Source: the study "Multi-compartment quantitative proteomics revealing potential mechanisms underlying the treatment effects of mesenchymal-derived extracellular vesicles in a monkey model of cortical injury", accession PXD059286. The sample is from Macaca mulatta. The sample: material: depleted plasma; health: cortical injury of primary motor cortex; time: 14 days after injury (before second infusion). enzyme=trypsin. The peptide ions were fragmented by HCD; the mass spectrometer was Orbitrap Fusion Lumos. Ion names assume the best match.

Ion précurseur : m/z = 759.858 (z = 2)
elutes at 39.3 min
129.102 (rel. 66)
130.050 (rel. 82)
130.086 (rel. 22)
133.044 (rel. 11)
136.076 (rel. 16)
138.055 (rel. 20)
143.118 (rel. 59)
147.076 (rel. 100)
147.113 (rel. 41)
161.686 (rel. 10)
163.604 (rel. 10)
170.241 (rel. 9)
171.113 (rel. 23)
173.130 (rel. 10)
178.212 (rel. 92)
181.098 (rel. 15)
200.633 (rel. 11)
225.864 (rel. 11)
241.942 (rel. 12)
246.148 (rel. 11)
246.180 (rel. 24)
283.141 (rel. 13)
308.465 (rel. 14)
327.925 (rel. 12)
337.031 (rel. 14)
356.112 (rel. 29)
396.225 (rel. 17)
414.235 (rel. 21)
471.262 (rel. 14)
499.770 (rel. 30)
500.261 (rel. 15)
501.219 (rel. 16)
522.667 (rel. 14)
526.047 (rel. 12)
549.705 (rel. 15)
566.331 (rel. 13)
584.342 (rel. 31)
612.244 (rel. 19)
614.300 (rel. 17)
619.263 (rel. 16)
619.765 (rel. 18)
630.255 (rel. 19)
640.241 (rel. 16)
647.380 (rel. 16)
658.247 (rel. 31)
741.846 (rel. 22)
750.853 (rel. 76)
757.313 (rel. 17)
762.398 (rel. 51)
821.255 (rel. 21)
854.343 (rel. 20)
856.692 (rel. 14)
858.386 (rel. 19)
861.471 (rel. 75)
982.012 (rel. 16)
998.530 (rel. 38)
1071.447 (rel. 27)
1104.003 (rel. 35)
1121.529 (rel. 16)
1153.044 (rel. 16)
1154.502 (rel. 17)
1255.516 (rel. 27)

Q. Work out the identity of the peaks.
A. y(1) +K (147.113) | y(2) +V (246.180) | y(6) (647.380) | y(7) +D (762.398) | y(8) +V (861.471) | y(9) +H (998.530) | y(9)++ (499.770) | b(5) (658.247) | b(6) +V (757.313) | b(9) +DQA (1071.447) | y(1)-H2O (129.102) | y(1)-NH3 (130.086) | b(3)-H2O (356.112) | b(5)-H2O (640.241) | b(7)-H2O (854.343) | b(11)-H2O (1255.516) | a(5) (630.255) | precursor-H2O++ (750.853)

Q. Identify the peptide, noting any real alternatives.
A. EEDFHVDQATTVK (prob. 0.99)